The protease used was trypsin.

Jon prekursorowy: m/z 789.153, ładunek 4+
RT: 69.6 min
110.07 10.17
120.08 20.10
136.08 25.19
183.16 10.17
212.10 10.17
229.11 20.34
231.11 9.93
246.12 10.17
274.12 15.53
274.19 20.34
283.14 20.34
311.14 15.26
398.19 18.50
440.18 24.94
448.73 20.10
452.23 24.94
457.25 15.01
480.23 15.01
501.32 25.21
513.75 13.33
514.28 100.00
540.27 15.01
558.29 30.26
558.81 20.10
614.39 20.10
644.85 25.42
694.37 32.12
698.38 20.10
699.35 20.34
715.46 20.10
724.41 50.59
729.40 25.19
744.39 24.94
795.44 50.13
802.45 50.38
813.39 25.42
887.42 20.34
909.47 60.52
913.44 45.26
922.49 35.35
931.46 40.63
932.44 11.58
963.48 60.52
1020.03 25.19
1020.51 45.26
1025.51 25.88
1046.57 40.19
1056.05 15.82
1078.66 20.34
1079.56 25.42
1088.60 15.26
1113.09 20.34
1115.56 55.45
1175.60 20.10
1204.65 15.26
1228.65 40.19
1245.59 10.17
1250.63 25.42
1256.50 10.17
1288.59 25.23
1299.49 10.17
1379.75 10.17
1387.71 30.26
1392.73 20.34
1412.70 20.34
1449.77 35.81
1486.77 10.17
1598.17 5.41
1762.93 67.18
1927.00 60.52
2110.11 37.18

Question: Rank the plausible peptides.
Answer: IC[+57.0215]GLSPTTTLAIYFEVVNQHNAPIPQGGR
Confidence: near certain, 99%

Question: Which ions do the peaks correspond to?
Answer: 514.28 -> y5+ | 724.41 -> y7+ +PI | 795.44 -> y8+ +A | 909.47 -> y9+ +N | 1046.57 -> y10+ +H | 644.85 -> y12++ +NQ | 1387.71 -> y13+ +V | 694.37 -> y13++ | 1486.77 -> y14+ +V | 1762.93 -> y16+ +FE | 963.48 -> y17++ +Y | 1020.03 -> y18++ +I | 2110.11 -> y19+ +A | 274.12 -> b2+ +IC[+57.0215] | 931.46 -> b9+ | 1115.56 -> b11+ +LA | 1228.65 -> b12+ +I | 1204.65 -> y22-NH3++ | 913.44 -> b9-H2O+ | 246.12 -> a2+ | 229.11 -> EV internal | 283.14 -> NAP internal | 311.14 -> YF internal | 440.18 -> YFE internal | 110.07 -> immonium H | 120.08 -> immonium F | 136.08 -> immonium Y

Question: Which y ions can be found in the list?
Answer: y5, y7, y8, y9, y10, y12, y13, y14, y16, y17, y18 and y19.

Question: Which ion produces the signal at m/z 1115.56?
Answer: Identity of m/z 1115.56: b11+ - the first 11 residues (ICGLSPTTTLA), charge 1+.

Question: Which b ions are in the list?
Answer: b2, b9, b11 and b12.

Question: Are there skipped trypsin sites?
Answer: It has none.